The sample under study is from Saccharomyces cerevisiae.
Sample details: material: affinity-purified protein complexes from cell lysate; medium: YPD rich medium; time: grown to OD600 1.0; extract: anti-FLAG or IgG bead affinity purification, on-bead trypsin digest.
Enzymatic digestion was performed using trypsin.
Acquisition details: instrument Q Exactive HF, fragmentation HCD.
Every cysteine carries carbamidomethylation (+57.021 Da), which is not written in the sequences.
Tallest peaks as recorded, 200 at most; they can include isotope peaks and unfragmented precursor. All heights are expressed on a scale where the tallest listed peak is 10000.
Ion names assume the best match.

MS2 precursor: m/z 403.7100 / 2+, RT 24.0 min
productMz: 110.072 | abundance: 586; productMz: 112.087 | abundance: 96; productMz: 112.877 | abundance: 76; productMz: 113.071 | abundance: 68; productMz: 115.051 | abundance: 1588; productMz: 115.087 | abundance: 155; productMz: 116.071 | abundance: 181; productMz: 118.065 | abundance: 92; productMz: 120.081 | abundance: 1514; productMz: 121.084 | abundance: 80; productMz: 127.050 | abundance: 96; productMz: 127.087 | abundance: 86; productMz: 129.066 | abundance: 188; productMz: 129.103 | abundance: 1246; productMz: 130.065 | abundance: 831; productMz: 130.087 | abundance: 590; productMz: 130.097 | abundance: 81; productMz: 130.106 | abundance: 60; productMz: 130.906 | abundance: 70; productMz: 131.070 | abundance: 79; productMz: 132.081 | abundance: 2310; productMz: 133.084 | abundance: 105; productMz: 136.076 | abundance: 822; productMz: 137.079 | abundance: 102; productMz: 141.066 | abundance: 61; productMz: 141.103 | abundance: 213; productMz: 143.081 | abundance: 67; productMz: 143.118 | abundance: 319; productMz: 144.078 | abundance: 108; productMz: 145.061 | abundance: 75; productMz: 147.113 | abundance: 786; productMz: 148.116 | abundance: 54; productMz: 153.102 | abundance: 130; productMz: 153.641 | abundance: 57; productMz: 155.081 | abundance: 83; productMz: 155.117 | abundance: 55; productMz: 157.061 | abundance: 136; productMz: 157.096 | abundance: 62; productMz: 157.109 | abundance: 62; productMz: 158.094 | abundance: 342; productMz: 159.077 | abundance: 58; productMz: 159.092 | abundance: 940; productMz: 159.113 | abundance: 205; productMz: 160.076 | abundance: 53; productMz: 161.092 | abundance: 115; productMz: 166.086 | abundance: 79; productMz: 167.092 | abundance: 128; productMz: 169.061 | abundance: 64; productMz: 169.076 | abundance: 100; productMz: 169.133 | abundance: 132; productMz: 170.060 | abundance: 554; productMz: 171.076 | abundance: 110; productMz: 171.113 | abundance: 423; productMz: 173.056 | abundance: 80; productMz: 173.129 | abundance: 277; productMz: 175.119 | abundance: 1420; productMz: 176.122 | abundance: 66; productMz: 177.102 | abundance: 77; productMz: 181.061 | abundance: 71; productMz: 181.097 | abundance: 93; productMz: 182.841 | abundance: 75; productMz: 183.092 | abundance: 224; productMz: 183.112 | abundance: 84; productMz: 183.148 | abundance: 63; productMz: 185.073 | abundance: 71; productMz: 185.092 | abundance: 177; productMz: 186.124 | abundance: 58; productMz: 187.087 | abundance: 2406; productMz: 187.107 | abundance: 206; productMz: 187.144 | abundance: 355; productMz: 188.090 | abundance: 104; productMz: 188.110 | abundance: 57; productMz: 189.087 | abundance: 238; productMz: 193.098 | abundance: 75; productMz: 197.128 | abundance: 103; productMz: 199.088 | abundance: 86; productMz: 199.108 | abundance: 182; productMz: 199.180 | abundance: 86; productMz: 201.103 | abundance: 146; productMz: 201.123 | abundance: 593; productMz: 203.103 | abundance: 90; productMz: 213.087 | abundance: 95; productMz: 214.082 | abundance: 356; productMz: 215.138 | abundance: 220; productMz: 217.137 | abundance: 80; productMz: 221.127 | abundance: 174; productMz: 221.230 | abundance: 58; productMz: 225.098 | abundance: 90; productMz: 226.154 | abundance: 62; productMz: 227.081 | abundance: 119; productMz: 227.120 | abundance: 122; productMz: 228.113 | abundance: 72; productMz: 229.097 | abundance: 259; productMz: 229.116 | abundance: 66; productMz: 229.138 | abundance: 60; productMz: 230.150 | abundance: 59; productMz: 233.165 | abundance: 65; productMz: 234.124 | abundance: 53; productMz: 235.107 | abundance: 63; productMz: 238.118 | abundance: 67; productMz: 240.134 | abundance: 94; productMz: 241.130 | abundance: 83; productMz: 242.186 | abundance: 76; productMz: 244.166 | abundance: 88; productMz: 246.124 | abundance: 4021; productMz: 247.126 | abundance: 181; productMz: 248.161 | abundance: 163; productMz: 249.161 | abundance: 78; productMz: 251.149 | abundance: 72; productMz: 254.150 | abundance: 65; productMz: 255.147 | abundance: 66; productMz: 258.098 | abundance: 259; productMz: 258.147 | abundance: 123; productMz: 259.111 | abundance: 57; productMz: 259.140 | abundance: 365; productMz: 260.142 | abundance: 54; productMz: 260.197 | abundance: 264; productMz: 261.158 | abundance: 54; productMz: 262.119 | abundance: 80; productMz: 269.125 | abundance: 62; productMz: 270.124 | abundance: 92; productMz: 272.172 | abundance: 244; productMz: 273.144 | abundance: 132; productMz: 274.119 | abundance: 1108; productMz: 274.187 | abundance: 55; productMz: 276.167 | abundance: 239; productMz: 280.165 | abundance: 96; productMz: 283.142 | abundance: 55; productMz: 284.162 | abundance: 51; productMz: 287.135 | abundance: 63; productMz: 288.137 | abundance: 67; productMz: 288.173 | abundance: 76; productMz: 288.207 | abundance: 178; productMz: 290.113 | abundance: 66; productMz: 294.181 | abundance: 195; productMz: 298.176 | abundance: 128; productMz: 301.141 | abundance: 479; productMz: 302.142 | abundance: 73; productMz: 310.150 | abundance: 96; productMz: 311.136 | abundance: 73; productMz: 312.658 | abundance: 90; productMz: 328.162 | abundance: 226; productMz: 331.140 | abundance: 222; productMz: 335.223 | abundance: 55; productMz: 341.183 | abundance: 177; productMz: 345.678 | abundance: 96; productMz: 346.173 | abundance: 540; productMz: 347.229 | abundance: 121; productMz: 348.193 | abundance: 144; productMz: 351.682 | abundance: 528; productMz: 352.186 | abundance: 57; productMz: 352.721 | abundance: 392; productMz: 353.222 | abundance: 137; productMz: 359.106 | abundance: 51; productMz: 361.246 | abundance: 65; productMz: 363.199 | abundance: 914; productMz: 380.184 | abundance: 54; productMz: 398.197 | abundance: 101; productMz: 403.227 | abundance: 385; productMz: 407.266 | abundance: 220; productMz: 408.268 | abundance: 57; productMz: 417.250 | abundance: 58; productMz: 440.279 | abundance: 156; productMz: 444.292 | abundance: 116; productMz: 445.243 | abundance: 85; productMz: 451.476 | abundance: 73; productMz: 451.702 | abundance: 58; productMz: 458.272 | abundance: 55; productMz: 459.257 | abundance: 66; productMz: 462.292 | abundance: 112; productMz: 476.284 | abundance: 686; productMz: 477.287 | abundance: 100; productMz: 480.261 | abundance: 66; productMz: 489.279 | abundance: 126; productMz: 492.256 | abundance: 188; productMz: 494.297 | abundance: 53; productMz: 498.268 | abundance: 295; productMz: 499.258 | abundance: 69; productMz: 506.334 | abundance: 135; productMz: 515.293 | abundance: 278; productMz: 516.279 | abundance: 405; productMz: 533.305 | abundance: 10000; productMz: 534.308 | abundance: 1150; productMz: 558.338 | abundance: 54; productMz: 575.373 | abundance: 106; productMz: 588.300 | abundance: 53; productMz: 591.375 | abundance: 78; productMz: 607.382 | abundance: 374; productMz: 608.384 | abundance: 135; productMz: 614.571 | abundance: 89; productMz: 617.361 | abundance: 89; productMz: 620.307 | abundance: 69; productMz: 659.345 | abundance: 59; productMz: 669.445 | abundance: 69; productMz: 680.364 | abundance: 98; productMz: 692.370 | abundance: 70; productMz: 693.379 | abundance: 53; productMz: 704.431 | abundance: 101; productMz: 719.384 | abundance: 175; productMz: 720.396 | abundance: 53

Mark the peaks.
112.087 Imm-R-NH3; 143.118 internal GL-CO; 157.109 y1-H2O; 158.094 y1-NH3; 159.092 Imm-W; 161.092 internal ST-CO; 171.076 internal ST-H2O; 171.113 internal GL; 173.129 internal LS-CO; 175.119 y1; 176.122 y1 13C; 183.112 internal LS-H2O; 189.087 internal ST; 201.123 internal LS; 240.134 internal GLS-H2O; 246.124 a2; 247.126 a2 13C; 258.147 internal GLS; 259.140 y2-NH3; 260.142 y2-NH3 13C; 274.119 b2; 276.167 y2; 331.140 b3; 346.173 y3-NH3; 351.682 y6-NH3^2+; 352.186 y6-NH3^2+ 13C; 363.199 y3; 458.272 y4-H2O; 459.257 y4-NH3; 476.284 y4; 477.287 y4 13C; 515.293 y5-H2O; 516.279 y5-NH3; 533.305 y5; 534.308 y5 13C; 719.384 y6

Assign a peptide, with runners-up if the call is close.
{"SWGLSTR": "high"}

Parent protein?
Putative proline--tRNA ligase YHR020W (YHR020W, P38708), residues 444 to 450.

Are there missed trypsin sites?
Missed sites: 0.

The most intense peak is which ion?
At m/z 533.305: y5, corresponding to the last 5 residues (GLSTR), charge 1+.

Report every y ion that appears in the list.
y1, y2, y3, y4, y5 and y6.